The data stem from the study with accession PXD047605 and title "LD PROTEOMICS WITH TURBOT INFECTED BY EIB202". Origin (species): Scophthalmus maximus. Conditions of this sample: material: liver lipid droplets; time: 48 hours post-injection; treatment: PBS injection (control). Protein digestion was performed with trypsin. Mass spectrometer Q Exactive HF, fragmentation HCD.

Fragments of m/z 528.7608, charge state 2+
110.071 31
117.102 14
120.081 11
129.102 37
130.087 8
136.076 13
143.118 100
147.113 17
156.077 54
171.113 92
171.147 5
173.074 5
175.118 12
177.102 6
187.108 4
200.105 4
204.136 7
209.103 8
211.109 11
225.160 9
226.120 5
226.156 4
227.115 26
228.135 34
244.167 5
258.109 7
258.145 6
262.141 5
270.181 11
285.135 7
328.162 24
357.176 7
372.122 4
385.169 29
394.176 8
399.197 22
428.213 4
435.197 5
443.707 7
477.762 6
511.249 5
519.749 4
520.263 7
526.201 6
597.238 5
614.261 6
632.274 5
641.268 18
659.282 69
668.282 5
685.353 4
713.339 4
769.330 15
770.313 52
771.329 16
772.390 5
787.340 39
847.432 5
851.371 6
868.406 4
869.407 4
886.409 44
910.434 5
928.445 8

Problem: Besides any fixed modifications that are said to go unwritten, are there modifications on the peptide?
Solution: No reportable modification.

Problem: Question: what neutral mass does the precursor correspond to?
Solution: Computed: 1055.507 Da. Method: (m/z − 1.00728) × 2.

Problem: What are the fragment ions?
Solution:
- 156.08: y1
- 227.12: y2
- 328.16: y3
- 399.20: y4
- 659.28: y6
- 787.34: y7
- 394.18: y7 2+
- 886.41: y8
- 443.71: y8 2+
- 171.11: b2
- 270.18: b3
- 209.10: y2-H2O
- 641.27: y6-H2O
- 769.33: y7-H2O
- 770.31: y7-NH3
- 385.17: y7-H2O 2+
- 868.41: y8-H2O
- 435.20: y8-NH3 2+
- 143.12: a2
- 228.14: internal-VQ
- 258.11: internal-QE
- 357.18: internal-VQE
- 110.07: immonium H
- 869.41: y8-H2O 13C

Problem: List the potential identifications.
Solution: AVVQEMATAH
ID confidence: firm, 99%

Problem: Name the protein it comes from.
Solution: protein-glutamine gamma-glutamyltransferase (tgm2l, A0A8D3AMK6), residues 604 to 613 (other genes whose proteins hold it: 2).

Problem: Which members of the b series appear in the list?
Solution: b2 and b3.